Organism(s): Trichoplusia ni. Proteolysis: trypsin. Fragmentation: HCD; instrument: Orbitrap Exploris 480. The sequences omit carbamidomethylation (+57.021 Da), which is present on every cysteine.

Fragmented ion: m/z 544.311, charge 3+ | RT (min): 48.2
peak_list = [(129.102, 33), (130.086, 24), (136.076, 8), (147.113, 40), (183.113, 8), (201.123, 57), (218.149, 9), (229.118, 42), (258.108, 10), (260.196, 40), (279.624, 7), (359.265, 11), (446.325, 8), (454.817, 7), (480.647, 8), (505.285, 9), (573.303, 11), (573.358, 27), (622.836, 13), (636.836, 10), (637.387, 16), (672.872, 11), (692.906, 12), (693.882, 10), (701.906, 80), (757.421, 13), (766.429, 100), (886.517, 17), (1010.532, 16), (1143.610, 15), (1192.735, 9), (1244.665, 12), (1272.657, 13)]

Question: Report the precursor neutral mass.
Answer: The neutral mass is 1629.911 Da, from (m/z − 1.00728) × 3.

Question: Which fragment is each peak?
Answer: 766.429 y12^2 | 701.906 y11^2 | 201.123 a2 | 229.118 b2 | 147.113 y1 | 260.196 y2 | 129.102 y1-18 | 573.358 y9^2 | 130.086 y1-17 | 637.387 y10^2 | 1272.657 b10 | 757.421 y12-18^2 | 692.906 y11-18^2 | 1244.665 a10 | 359.265 y3 | 258.108 internal EQ | 636.836 b10^2 | 136.076 imm(Y)

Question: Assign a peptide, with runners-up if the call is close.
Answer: {"VEEQPRKLEYVIK": "99%"}

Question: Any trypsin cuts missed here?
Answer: 2 missed, following R6 and K7.

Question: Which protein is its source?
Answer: Cyclin-T-like (LOC113504303, A0A7E5WQB7), residues 90 to 102.

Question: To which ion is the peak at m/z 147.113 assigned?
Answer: The peak at m/z 147.113 belongs to y1, i.e. the last residue (K), charge 1+.